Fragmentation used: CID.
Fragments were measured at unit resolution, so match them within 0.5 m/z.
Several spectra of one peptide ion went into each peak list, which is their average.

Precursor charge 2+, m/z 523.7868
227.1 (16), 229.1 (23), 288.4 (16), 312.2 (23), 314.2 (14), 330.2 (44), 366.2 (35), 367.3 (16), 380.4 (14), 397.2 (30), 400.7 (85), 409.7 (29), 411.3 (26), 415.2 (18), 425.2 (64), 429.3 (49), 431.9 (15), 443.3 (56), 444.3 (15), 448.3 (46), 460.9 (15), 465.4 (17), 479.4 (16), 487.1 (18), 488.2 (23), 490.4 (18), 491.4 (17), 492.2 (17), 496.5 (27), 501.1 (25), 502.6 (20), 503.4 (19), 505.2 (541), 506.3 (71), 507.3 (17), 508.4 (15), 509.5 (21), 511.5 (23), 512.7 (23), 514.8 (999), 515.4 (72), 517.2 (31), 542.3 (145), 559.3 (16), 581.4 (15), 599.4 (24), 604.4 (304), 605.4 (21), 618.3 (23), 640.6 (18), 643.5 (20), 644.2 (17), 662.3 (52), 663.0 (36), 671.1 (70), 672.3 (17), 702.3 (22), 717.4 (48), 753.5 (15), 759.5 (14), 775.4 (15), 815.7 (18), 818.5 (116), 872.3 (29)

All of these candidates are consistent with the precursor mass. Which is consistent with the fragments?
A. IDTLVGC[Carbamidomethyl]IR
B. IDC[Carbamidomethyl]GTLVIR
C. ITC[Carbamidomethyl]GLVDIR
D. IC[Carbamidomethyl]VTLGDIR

Pick A, IDTLVGC[Carbamidomethyl]IR. Count the b and y ions that match: 14 for A, 7 for B, 7 for C and 4 for D.

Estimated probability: 99%
Explained peaks: 229.1 [b2] | 312.2 [b3-H2O] | 330.2 [b3] | 400.7 [y7-H2O++] | 425.2 [b4-H2O] | 443.3 [b4] | 444.3 [b4 isotope] | 448.3 [y3] | 488.2 [y4-NH3] | 505.2 [y4] | 506.3 [y4 isotope] | 514.8 [precursor-H2O++] | 542.3 [b5] | 599.4 [b6] | 604.4 [y5] | 605.4 [y5 isotope] | 717.4 [y6] | 818.5 [y7]